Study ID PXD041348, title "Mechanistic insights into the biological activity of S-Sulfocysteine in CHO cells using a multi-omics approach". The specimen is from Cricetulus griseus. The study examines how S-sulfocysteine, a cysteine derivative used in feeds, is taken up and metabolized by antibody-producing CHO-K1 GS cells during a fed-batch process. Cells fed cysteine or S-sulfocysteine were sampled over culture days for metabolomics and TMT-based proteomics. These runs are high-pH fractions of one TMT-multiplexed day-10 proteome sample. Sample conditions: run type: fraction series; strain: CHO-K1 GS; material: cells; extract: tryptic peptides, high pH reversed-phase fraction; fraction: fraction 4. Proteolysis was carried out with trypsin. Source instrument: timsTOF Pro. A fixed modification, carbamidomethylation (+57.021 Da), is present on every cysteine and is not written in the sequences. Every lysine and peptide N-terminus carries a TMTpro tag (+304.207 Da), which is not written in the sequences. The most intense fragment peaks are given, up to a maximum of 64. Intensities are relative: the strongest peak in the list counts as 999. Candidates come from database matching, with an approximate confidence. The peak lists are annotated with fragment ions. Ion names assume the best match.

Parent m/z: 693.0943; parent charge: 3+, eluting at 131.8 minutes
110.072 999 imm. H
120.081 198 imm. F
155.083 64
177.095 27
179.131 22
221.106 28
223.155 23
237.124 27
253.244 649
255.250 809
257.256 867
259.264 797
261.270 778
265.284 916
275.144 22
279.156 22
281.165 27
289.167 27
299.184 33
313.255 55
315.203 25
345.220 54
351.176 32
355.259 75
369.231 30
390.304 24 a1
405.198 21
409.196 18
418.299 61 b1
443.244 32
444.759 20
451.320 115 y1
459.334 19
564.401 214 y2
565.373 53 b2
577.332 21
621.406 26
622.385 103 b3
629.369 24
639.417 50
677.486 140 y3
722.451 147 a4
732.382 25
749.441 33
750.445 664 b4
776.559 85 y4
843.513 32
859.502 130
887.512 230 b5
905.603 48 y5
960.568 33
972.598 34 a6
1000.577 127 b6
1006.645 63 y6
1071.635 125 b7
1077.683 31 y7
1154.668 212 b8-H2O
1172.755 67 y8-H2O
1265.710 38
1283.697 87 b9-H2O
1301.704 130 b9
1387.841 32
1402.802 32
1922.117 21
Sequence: LFGQHLATEVILK
Match probability: 0.99
Next best: none in contention
Calculated mass: 2076.2592 Da
Precursor mass error: +0.9 ppm
Explained intensity: 40%
Backbone bonds with an ion: 12 of 12
Protein: Torsin (Tor1b, A0A8C2N1C1)
Organism: Cricetulus griseus
Residues whose order the peaks leave open: none